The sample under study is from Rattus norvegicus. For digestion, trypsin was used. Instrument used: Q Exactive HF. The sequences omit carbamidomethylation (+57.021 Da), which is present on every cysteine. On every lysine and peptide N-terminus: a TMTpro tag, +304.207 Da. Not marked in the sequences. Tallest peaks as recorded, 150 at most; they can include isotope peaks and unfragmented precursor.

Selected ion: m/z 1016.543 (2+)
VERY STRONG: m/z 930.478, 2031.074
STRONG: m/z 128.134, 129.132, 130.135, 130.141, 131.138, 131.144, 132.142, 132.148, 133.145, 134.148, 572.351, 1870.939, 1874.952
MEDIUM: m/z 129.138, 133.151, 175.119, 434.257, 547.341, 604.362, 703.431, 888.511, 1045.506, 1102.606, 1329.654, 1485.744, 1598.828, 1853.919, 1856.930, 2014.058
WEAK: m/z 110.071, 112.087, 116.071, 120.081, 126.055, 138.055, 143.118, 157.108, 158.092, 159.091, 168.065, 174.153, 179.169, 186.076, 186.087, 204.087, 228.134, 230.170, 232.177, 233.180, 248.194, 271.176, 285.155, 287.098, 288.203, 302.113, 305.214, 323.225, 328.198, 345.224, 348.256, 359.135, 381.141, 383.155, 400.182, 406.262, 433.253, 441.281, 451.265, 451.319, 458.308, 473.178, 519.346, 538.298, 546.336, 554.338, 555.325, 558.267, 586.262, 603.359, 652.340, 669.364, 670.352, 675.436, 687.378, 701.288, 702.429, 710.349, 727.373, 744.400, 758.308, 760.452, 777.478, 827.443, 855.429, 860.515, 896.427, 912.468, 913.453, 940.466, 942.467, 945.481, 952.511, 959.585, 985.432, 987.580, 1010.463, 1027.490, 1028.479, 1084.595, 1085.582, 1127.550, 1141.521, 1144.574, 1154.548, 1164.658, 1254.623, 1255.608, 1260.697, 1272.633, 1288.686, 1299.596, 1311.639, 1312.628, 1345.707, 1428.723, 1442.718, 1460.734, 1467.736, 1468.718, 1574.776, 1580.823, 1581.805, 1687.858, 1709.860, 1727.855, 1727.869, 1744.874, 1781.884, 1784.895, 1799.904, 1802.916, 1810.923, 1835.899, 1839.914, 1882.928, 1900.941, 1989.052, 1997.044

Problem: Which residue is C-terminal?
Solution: That is arginine (R).

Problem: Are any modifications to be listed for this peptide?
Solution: No modification to report.

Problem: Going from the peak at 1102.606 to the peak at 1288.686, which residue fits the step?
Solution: The residue matching the gap of 186.080 is tryptophan (W), residue mass 186.079.

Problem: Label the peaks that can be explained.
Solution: 930.48 (y8) | 572.35 (y5) | 129.13 (reporter ion) | 128.13 (reporter ion) | 130.14 (reporter ion) | 131.14 (reporter ion) | 133.15 (reporter ion) | 132.15 (reporter ion) | 132.14 (reporter ion) | 134.15 (reporter ion) | 131.14 (reporter ion) | 130.14 (reporter ion) | 434.26 (b1) | 1102.61 (b8) | 1329.65 (y12) | 1485.74 (y14) | 1598.83 (y15) | 129.14 (reporter ion) | 133.15 (reporter ion) | 703.43 (b4) | 604.36 (b3) | 547.34 (b2) | 888.51 (b6) | 1045.51 (y9) | 175.12 (y1) | 1144.57 (y10) | 675.44 (a4) | 987.58 (b7) | 744.40 (y7) | 1428.72 (y13) | 1460.73 (b11) | 760.45 (b5) | 406.26 (a1) | 555.33 (y5-NH3) | 305.21 (tag ion) | 458.31 (y4) | 1272.63 (y11) | 1727.87 (b14-NH3) | 913.45 (y8-NH3) | 519.35 (a2) | 345.22 (y3) | 1028.48 (y9-NH3) | 687.38 (y6) | 1288.69 (b9) | 1687.86 (b13) | 328.20 (y3-NH3) | 159.09 (imm(W)) | 860.52 (a6) | 1260.70 (a9) | 158.09 (y1-NH3) | 670.35 (y6-NH3) | 669.36 (y6-H2O) | 1574.78 (b12) | 400.18 (internal-GQVD) | 1312.63 (y12-NH3) | 912.47 (y8-H2O) | 1255.61 (y11-NH3) | 959.59 (a7) | 441.28 (y4-NH3) | 271.18 (y2-NH3) | 1027.49 (y9-H2O) | 1468.72 (y14-NH3) | 285.16 (internal-VGQ) | 112.09 (imm(R-NH3)) | 1345.71 (b10) | 727.37 (y7-NH3) | 1581.81 (y15-NH3) | 1084.60 (b8-H2O) | 1442.72 (b11-H2O) | 1254.62 (y11-H2O) | 288.20 (y2) | 1085.58 (b8-NH3) | 186.09 (internal-GQ) | 228.13 (internal-QV) | 1744.87 (b14) | 157.11 (y1-H2O) | 1311.64 (y12-H2O) | 359.14 (internal-DWG) | 1467.74 (y14-H2O) | 287.10 (internal-GDN) | 1127.55 (y10-NH3) | 1580.82 (y15-H2O) | 473.18 (internal-WGDN) | 302.11 (internal-DW)

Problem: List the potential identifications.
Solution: ELGVGQVDWGDNLGLR 99%

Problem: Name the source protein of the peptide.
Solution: Tankyrase 1 binding protein 1 (Tnks1bp1, D3ZF26), residues 1281 to 1296.

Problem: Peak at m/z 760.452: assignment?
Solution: The identity of the m/z 760.452 peak is b5: the first 5 residues (ELGVG), charge 1+.

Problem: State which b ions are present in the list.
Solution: b1, b2, b3, b4, b5, b6, b7, b8, b9, b10, b11, b12, b13 and b14.